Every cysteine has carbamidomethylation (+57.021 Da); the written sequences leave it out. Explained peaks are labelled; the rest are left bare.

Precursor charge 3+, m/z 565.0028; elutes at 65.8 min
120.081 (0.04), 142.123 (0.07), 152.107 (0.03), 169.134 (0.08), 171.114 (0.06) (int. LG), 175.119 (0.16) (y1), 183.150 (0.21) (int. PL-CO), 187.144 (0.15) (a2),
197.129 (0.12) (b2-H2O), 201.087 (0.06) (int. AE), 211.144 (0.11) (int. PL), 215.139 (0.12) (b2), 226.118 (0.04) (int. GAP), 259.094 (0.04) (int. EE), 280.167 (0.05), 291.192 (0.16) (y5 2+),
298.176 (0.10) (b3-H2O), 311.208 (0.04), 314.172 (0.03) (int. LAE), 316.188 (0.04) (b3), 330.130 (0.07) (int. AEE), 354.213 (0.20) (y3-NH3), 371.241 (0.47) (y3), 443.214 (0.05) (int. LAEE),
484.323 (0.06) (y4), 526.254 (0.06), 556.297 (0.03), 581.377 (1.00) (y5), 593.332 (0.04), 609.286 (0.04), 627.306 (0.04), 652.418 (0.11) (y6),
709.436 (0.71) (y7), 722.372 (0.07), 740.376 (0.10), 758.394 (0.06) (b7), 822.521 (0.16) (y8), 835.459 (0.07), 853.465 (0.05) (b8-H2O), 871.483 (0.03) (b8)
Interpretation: LTTLAEELLGAPLPVR
P(correct): 99%
Mods: none
Molecular formula: C77H133N19O23
Monoisotopic mass: 1691.9822 Da
Precursor mass error: +2.6 ppm
Intensity explained: 86%
Bond coverage: 10 of 15
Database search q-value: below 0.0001
Protein match: Cyclopropane-fatty-acyl-phospholipid synthase family protein (OGH68_14205, A0ABY6I692)
Neutral mass: 1691.987 Da

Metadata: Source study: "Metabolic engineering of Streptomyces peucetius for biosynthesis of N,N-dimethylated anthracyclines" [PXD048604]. Sample origin: Streptomyces peucetius subsp. caesius. Protein digestion was performed with trypsin. Recorded with HCD fragmentation (instrument: Q Exactive HF).